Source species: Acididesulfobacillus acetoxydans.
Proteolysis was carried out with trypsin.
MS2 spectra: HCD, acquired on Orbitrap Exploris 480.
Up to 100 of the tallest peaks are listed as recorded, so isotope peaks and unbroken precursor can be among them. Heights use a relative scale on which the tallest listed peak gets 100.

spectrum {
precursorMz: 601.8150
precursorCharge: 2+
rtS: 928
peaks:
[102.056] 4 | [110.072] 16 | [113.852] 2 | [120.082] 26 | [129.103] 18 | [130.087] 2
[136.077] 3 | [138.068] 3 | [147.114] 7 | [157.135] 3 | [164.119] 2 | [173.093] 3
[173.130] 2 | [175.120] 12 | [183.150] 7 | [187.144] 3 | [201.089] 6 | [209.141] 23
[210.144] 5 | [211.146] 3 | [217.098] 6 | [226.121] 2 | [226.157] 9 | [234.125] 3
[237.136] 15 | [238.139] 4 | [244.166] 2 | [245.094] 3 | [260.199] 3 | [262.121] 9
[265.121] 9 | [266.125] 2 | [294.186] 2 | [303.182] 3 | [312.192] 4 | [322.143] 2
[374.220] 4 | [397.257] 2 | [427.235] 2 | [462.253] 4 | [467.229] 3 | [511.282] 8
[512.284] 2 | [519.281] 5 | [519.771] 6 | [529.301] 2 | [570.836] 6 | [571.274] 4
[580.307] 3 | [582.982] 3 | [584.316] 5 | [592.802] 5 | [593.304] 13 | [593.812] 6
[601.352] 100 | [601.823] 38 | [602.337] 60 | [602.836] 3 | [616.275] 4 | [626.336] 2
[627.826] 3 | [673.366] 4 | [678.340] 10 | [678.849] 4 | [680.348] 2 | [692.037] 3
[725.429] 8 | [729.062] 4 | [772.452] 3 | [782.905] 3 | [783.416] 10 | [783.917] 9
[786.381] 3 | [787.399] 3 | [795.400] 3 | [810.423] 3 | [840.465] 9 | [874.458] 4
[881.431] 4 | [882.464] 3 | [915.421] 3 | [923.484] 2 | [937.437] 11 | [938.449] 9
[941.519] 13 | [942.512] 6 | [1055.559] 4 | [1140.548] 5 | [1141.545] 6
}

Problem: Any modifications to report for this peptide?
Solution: None to report.

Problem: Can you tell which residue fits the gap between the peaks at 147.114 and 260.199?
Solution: gap=113.085; residue=leucine or isoleucine (L/I); residue mass=113.084

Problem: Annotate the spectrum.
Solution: 147.114 y1 +K; 260.199 y2 +I; 397.257 y3 +H; 840.465 y7; 941.519 y8 +T; 1055.559 y9 +N; 262.121 b2 +FN; 129.103 y1-H2O; 130.087 y1-NH3; 462.253 y8-H2O++; 519.281 y9-H2O++; 519.771 y9-NH3++; 245.094 b2-NH3; 234.125 a2; 593.304 precursor-NH3++; 110.072 imm. H; 120.082 imm. F

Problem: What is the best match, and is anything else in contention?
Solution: FNTDTLNHIK [very high, 99%]

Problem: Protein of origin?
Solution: Ferredoxin-like protein (DEACI_2544, A0A8S0WPF0), residues 12 to 21.

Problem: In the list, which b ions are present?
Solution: b2.

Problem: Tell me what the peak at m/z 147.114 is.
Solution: Peak m/z 147.114 -> y1: the last residue (K), charge 1+.